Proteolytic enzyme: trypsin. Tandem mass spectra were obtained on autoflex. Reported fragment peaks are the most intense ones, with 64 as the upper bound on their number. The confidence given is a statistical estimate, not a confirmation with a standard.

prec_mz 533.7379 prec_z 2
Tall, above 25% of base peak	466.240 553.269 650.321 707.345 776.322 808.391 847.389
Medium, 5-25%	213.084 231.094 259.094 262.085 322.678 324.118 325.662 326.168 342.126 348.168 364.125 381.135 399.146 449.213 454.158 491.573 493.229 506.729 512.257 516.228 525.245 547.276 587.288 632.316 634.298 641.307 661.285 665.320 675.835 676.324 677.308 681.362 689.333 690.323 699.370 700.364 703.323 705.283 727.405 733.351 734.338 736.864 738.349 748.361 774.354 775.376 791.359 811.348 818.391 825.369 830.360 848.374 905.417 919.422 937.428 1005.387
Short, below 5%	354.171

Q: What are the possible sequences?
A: EETGPSYQR (firm, 99%)

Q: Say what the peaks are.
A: 231.09: a_2; 259.09: b_2; 325.66: y_5++; 342.13: b_3-H2O; 354.17: y_6++; 399.15: b_4-H2O; 449.21: y_3-NH3; 466.24: y_3; 553.27: y_4; 632.32: y_5-H2O; 650.32: y_5; 689.33: y_6-H2O; 690.32: y_6-NH3; 707.35: y_6; 791.36: y_7-NH3; 808.39: y_7; 919.42: y_8-H2O; 937.43: y_8

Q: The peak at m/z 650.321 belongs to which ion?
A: The peak at m/z 650.321 is the ion y_5, which here means the last 5 residues (PSYQR), charge 1+.

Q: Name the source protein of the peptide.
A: Synaptopodin-2 (SYNPO2, Q9UMS6), residues 158 to 166.